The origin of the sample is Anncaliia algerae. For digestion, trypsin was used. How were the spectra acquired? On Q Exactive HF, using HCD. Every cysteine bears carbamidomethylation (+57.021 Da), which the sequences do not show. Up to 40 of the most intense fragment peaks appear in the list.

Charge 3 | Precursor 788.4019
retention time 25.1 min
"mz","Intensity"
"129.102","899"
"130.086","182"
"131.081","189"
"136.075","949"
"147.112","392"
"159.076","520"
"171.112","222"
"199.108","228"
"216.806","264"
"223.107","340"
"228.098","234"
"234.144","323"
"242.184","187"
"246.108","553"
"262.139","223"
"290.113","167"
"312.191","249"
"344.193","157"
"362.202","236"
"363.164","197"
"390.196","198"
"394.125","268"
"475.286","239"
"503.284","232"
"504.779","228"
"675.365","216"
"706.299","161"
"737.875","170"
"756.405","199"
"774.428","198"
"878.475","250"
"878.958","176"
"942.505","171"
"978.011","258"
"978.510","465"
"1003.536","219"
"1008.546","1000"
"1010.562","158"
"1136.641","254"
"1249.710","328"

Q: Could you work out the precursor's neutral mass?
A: 2362.184 Da; that is (m/z − 1.00728) times 3.

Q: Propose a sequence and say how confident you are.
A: TGSYAQDDYIIKPHVTALGADK
ID confidence: near certain
Competing matches: -

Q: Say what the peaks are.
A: 129.102 (y1-18); 130.086 (y1-17); 131.081 (a2); 136.075 (imm. Y); 147.112 (y1); 159.076 (b2); 171.112 (internal LG); 228.098 (b3-18); 242.184 (internal IK); 246.108 (b3); 262.139 (y2); 363.164 (internal YAQ); 390.196 (y4); 394.125 (internal DDY); 503.284 (y5); 504.779 (y10(2+)); 675.365 (y7); 774.428 (y8); 878.475 (y16(2+)); 942.505 (y17(2+)); 978.011 (y18(2+)); 978.510 (y18(2+) M+1); 1008.546 (y10); 1136.641 (y11); 1249.710 (y12)

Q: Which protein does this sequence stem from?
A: Large ribosomal subunit protein uL10-like insertion domain-containing protein (H312_01363, A0A059F278), residues 117 to 138.

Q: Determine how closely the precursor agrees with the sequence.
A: The theoretical value, m/z 788.4008, yields a relative error of +1.4 ppm.